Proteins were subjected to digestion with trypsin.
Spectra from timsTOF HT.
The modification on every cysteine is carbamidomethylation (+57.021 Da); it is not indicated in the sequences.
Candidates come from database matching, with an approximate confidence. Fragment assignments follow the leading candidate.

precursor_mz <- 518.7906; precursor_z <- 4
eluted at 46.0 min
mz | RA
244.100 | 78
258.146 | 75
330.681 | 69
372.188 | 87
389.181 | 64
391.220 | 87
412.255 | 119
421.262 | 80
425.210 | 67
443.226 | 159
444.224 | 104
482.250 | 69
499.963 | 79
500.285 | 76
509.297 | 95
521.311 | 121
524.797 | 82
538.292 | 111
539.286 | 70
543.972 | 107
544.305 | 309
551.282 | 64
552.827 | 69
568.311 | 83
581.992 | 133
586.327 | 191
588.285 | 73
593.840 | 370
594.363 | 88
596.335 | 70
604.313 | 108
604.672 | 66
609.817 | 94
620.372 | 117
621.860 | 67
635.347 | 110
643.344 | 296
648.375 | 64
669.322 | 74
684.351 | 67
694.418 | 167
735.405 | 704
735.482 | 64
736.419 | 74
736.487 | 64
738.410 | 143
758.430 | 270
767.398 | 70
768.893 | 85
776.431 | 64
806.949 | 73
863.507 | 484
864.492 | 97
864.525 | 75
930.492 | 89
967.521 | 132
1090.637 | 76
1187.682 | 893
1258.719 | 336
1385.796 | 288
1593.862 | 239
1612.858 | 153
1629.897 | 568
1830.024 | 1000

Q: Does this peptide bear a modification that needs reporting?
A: No, there is none to report.

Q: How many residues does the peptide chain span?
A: Number of residues: 18.

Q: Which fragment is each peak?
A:
mz,ion
258.146,int. EK
372.188,int. NEK
443.226,int. NEKA
521.311,y4
539.286,b5-H2O
543.972,y14+++
568.311,int. PNIKD
620.372,y5
648.375,y17+++
669.322,b6-NH3
735.405,y6
758.430,y13++
776.431,b14++
806.949,y14-NH3++
863.507,y7
1090.637,y9
1187.682,y10
1258.719,y11
1612.858,y14-NH3
1629.897,y14
1830.024,y16

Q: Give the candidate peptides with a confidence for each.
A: ELSLNEKAPNIKDVFNLK (prob. 0.99)

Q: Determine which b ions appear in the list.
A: b14.

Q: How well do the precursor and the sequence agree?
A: Expected m/z 518.7901; deviation +0.9 ppm.

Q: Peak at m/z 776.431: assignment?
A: The signal at m/z 776.431 is annotated b14++: the first 14 residues (ELSLNEKAPNIKDV), charge 2+.